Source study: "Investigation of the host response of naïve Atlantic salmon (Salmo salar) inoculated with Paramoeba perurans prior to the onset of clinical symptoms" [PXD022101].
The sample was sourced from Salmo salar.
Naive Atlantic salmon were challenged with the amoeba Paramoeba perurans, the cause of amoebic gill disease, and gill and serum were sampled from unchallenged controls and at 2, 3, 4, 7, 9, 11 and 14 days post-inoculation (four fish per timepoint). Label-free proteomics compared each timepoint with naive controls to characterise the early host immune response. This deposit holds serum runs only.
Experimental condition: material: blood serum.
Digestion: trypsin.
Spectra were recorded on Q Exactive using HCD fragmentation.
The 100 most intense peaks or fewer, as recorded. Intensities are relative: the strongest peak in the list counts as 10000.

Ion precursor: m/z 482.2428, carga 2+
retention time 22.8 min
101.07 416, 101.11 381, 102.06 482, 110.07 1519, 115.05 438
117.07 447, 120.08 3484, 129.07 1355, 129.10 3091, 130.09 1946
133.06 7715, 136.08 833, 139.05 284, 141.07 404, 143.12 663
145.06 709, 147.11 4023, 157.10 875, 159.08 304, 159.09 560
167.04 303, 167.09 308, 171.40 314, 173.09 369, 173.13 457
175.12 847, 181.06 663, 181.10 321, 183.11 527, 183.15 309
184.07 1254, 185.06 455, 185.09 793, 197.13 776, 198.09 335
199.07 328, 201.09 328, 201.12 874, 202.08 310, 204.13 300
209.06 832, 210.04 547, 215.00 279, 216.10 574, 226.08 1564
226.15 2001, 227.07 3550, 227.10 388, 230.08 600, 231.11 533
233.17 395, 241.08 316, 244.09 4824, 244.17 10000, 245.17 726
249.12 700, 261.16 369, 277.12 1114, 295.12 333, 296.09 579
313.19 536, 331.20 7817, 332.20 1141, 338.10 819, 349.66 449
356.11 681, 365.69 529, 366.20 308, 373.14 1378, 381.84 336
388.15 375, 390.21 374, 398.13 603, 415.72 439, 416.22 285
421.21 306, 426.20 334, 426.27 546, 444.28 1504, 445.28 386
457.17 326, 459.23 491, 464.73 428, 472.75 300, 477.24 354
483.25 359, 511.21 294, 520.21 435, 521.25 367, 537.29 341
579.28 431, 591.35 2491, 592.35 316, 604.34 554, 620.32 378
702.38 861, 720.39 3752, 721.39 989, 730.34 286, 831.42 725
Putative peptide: DQEFISPK, probability 0.99
PTMs: none | Molecular formula: C43H66N10O15 | Bond coverage: 6 of 7 | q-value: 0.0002 | From protein: LOW QUALITY PROTEIN: complement factor I (cfi, A0ABM3EF61) | Position in protein: 398-405 | Residues the ladder does not order: D1-Q2
Peak annotations:
ion	m/z
immonium Q	101.07
immonium K	101.11
immonium E	102.06
immonium F	120.08
y1-H2O	129.10
y1-NH3	130.09
y1	147.11
int(SP-CO)	157.10
int(IS-CO)	173.13
int(IS-H2O)	183.11
int(SP)	185.09
int(IS)	201.12
a2	216.10
b2-H2O	226.08
y2-H2O	226.15
b2-NH3	227.07
int(FI-CO)	233.17
b2	244.09
y2	244.17
y2 13C	245.17
int(EF-CO)	249.12
int(FI)	261.16
int(EF)	277.12
y3-H2O	313.19
y3	331.20
y3 13C	332.20
b3-NH3	356.11
b3	373.14
y7-H2O^2	415.72
y7-H2O^2 13C	416.22
y4-H2O	426.27
y4	444.28
y4 13C	445.28
int(EFIS)	477.24
b4	520.21
y5	591.35
y6	720.39
y6 13C	721.39
y7-NH3	831.42